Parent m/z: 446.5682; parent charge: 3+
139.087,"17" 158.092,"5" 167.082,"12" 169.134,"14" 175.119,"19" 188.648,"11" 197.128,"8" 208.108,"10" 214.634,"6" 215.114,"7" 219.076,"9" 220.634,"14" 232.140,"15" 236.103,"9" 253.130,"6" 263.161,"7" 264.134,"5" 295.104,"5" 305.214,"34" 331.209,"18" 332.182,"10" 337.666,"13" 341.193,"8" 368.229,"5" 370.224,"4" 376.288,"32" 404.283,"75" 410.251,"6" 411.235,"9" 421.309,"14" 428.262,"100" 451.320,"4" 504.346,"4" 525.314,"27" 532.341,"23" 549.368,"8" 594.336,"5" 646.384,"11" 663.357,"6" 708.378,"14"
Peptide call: [TMTpro]-VQNS[Phospho]PPVGR - 99%
PTMs: a TMTpro tag on the N-terminus and phosphorylation on S4
Calculated mass: 1336.6825 Da
Error: +0.2 ppm
Intensity explained: 72%
Source protein: Transforming acidic coiled-coil-containing protein 2 (TACC2, O95359)
Position in protein: 2223-2231
Taxon: Homo sapiens
Observed mass: 1336.683 Da
Order not fixed by the main ion series: none
Ions assigned:
428.262	y4
404.283	b1
305.214	cleaved tag
376.288	a1
525.314	y5
532.341	b2
175.119	y1
331.209	y3
232.140	y2
169.134	int(PV-CO)
708.378	y7-H3PO4
646.384	b3
411.235	y4-NH3
197.128	int(PV)
263.161	y5^2+
215.114	y2-NH3
410.251	y4-H2O
214.634	y4^2+
594.336	y6-H3PO4
158.092	y1-NH3
504.346	a2

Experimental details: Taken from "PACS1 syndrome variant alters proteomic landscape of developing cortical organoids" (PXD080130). Source organism: Homo sapiens. The sample: material: cortical organoids. The protease used was trypsin. For these measurements the instrument was Orbitrap Fusion Lumos and fragmentation was done by HCD.